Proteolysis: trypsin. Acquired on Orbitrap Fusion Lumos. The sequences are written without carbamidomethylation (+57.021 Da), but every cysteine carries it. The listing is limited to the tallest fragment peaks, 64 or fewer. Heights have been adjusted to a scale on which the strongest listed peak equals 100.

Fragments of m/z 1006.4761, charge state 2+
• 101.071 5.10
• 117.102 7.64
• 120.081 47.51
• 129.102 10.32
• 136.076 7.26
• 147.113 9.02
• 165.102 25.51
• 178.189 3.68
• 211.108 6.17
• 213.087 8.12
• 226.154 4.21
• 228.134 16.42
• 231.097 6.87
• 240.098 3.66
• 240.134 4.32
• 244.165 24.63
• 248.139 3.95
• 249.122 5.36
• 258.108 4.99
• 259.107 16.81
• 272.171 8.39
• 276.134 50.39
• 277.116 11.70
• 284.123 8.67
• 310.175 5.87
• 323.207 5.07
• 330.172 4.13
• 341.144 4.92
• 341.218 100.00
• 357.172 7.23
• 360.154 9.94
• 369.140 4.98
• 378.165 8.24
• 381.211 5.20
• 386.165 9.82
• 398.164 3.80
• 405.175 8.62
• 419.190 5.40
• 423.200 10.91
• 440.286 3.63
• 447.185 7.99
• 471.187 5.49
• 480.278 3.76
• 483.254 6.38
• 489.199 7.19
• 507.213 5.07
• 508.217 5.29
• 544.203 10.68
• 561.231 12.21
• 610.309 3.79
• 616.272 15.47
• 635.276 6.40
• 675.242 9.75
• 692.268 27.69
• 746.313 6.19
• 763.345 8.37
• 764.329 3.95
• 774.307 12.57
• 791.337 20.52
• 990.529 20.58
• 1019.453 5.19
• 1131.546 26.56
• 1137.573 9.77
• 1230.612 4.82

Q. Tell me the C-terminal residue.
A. Lysine, i.e. K.

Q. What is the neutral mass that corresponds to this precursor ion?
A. Multiplying (m/z − 1.00728) by 2 gives a neutral mass of 2010.938 Da.

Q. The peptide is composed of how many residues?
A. Number of residues: 17.

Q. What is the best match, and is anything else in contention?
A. FQFETEVPDAYNMVPPK 0.99

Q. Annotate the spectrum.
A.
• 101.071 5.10 imm Q
• 117.102 7.64 ?
• 120.081 47.51 imm F
• 129.102 10.32 y1-H2O+
• 136.076 7.26 imm Y
• 147.113 9.02 y1+
• 165.102 25.51 ?
• 178.189 3.68 ?
• 211.108 6.17 ?
• 213.087 8.12 PD internal
• 226.154 4.21 y2-H2O+
• 228.134 16.42 ?
• 231.097 6.87 ET internal
• 240.098 3.66 ?
• 240.134 4.32 ?
• 244.165 24.63 y2+
• 248.139 3.95 a2+
• 249.122 5.36 FE-CO internal
• 258.108 4.99 ?
• 259.107 16.81 b2-NH3+
• 272.171 8.39 ?
• 276.134 50.39 b2+
• 277.116 11.70 FE internal
• 284.123 8.67 PDA internal
• 310.175 5.87 ?
• 323.207 5.07 y3-H2O+
• 330.172 4.13 ?
• 341.144 4.92 ?
• 341.218 100.00 y3+
• 357.172 7.23 ?
• 360.154 9.94 FET-H2O internal
• 369.140 4.98 ?
• 378.165 8.24 FET internal
• 381.211 5.20 ?
• 386.165 9.82 ?
• 398.164 3.80 ?
• 405.175 8.62 QFE internal
• 419.190 5.40 ?
• 423.200 10.91 b3+
• 440.286 3.63 y4+
• 447.185 7.99 PDAY internal
• 471.187 5.49 ?
• 480.278 3.76 ?
• 483.254 6.38 ?
• 489.199 7.19 ?
• 507.213 5.07 ?
• 508.217 5.29 ?
• 544.203 10.68 ?
• 561.231 12.21 PDAYN internal
• 610.309 3.79 ?
• 616.272 15.47 ?
• 635.276 6.40 b5-H2O+
• 675.242 9.75 ?
• 692.268 27.69 PDAYNM internal
• 746.313 6.19 ?
• 763.345 8.37 ?
• 764.329 3.95 b6-H2O+
• 774.307 12.57 ?
• 791.337 20.52 ?
• 990.529 20.58 ?
• 1019.453 5.19 ?
• 1131.546 26.56 y10+
• 1137.573 9.77 ?
• 1230.612 4.82 y11+

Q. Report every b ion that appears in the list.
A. b2 and b3.